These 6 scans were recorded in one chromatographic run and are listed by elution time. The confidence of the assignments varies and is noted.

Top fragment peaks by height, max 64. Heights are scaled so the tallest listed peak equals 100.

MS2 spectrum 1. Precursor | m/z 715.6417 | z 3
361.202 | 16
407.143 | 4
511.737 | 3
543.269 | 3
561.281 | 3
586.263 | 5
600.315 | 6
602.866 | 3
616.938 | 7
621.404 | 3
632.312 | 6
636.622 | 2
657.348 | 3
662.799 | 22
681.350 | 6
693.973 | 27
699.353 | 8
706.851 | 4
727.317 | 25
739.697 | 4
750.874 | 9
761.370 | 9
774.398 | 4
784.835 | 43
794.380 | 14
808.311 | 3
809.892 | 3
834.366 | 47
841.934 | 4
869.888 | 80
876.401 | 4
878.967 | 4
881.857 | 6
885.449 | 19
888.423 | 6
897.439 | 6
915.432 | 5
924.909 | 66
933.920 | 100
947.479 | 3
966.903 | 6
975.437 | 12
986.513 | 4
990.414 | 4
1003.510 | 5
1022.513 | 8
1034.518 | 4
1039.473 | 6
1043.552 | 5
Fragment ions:
y2 +WR: 361.202
y4 +AE: 561.281
y5 +A: 632.312
y6 +E: 761.370
y7 +D: 876.401
y10^2+ +ERY: 662.799
y11^2+ +E: 727.317
y12^2+ +D: 784.835
y13^2+ +V: 834.366
y14^2+ +A: 869.888
y15^2+ +Q: 933.920
b3 +MM[Oxidation]Q: 407.143
y4-H2O: 543.269
y15-H2O^2+: 924.909
Leading candidate: MM[Oxidation]QAVDEERYDEAAEWR
Reliability: weak
Other possibilities: M[Oxidation]MQAVDEERYDEAAEWR (weak)
Likely co-fragmented peptide: AVDHYLSENQISTVNYHGEVPAEQR (4+, m/z 714.85): b5 586.263, y5 600.315, b6 699.353, y8 885.449

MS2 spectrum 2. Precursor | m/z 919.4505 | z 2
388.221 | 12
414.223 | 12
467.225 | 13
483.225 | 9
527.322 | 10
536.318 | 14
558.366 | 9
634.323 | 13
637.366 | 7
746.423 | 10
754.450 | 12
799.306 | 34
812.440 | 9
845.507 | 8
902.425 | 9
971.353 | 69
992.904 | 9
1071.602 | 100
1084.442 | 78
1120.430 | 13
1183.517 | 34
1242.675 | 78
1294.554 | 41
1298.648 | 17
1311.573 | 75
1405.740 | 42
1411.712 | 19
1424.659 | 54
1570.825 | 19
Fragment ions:
y3 +EYR: 467.225
y6 +C[Carbamidomethyl]GD: 799.306
y8 +GD: 971.353
y9 +I: 1084.442
y10 +V: 1183.517
y11 +Q: 1311.573
y12 +L: 1424.659
b5: 527.322
b7 +QV: 754.450
y11-NH3: 1294.554
b6-H2O: 637.366
Leading candidate: GKDLLQVIGDC[Carbamidomethyl]GDEYR
Reliability: strong
Precursor mass error: +10.2 ppm
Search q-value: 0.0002
Stretches of unproven order: G1-L4, G9-D10, C11-D13, E14-R16

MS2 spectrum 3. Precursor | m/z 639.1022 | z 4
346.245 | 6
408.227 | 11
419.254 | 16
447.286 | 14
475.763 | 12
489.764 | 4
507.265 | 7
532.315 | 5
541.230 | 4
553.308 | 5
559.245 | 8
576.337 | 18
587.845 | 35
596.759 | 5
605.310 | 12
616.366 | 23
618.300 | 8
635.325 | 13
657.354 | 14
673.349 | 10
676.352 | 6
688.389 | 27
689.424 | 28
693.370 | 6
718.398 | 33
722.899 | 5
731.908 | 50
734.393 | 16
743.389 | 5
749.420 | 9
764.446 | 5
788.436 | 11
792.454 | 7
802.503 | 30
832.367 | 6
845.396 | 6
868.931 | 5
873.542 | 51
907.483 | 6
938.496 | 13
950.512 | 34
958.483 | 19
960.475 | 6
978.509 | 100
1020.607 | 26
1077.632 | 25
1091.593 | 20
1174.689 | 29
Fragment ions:
y3 +AKK: 346.245
y4 +T: 447.286
y5 +E: 576.337
y6 +L: 689.424
y7 +L: 802.503
y8 +A: 873.542
y9 +F: 1020.607
y10 +G: 1077.632
y11 +P: 1174.689
y11^2+: 587.845
y12^2+ +G: 616.366
y14^2+ +SG: 688.389
y15^2+ +S: 731.908
y16^2+ +L: 788.436
b5: 605.310
b6 +L: 718.398
b7^2+ +P: 408.227
b8 +Y: 978.509
b8^2+: 489.764
b9 +L: 1091.593
y15-H2O^2+: 722.899
b8-H2O: 960.475
a8: 950.512
Leading candidate: ADVYRLPYLSSGGPGFALLETAKK
Reliability: very strong
Precursor mass error: +6.2 ppm
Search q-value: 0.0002
Stretches of unproven order: A1-R5, S11-G12, A22-K24

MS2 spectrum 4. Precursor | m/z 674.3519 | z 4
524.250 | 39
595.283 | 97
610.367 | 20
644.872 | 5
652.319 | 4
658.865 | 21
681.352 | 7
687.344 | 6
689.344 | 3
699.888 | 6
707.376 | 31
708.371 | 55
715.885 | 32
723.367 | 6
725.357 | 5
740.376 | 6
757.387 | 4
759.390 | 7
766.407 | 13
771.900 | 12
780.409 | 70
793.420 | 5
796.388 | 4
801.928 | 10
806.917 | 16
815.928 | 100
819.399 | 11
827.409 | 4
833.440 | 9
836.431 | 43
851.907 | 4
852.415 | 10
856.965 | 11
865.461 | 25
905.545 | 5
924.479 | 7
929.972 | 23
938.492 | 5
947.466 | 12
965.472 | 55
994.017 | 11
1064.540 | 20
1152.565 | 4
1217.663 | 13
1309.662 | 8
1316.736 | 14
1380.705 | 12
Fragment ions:
y4: 524.250
y5 +A: 595.283
y6 +I: 708.371
y7 +Q: 836.431
y8 +E: 965.472
y9 +V: 1064.540
b6: 707.376
b11: 1217.663
b12 +V: 1316.736
b12^2+: 658.865
b13^2+ +N: 715.885
b14^2+ +E: 780.409
b15^2+ +A: 815.928
b16^2+ +V: 865.461
b17^2+ +E: 929.972
b18^2+ +Q: 994.017
y7-NH3: 819.399
y8-H2O: 947.466
b14-NH3^2+: 771.900
b15-H2O^2+: 806.917
Leading candidate: LHLDEVKPEGVVNEAVEQIAYADR
Reliability: strong
Precursor mass error: +4.6 ppm
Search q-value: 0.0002
Stretches of unproven order: L1-V6, K7-V11, Y21-R24

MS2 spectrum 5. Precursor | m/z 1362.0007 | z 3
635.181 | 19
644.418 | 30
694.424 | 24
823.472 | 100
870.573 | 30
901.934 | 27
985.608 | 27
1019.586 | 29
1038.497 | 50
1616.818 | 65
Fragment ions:
y5: 644.418
y7 +LI: 870.573
y8 +D: 985.608
y13: 1616.818
y15^2+ +GE: 901.934
y18^2+ +SSV: 1038.497
b6: 694.424
b7 +E: 823.472
b9 +PV: 1019.586
Leading candidate: VREPVIEPVVEDVEDSTDSSVGEEEEEDDLIKEIVR
Reliability: strong
Precursor mass error: +6.4 ppm
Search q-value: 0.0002
Stretches of unproven order: V1-I6, P8-V9, V10-D18, S19-V21, G22-E23, E24-D28, K32-R36

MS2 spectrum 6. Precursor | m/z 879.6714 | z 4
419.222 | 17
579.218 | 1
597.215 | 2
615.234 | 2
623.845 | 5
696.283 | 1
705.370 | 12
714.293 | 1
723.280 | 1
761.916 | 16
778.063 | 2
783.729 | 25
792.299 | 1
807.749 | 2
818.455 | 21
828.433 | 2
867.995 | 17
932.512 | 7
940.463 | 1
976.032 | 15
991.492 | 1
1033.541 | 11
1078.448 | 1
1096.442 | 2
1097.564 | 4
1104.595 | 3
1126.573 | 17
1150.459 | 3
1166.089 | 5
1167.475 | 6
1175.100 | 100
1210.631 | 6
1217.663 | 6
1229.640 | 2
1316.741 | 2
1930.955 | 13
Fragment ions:
y6^2+: 419.222
y10^2+: 623.845
y11^2+ +Y: 705.370
y12^2+ +L: 761.916
y13^2+ +I: 818.455
y14^2+ +V: 867.995
y15^2+ +E: 932.512
y16^2+ +S: 976.032
y17^2+ +D: 1033.541
y19^2+ +GE: 1126.573
y20^2+ +P: 1175.100
y20^3+: 783.729
y21^2+ +A: 1210.631
b4: 579.218
b6 +GS: 723.280
b10: 1096.442
b11 +A: 1167.475
y10-NH3: 1229.640
y20-H2O^2+: 1166.089
b7-H2O: 792.299
b11-NH3: 1150.459
Leading candidate: WNYDGSSTGQAPGEDSEVILYPQAIFRDPFR
Reliability: strong
Precursor mass error: +3.8 ppm
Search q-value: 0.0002
Stretches of unproven order: W1-D4, G5-S6, S7-Q10, G13-E14, P22-I25, F26-R31

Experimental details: Taxon: Arabidopsis thaliana. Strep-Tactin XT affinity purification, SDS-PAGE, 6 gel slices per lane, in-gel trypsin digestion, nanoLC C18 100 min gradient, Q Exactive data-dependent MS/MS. The proteins were cleaved with trypsin. Mass spectrometer used: Q Exactive.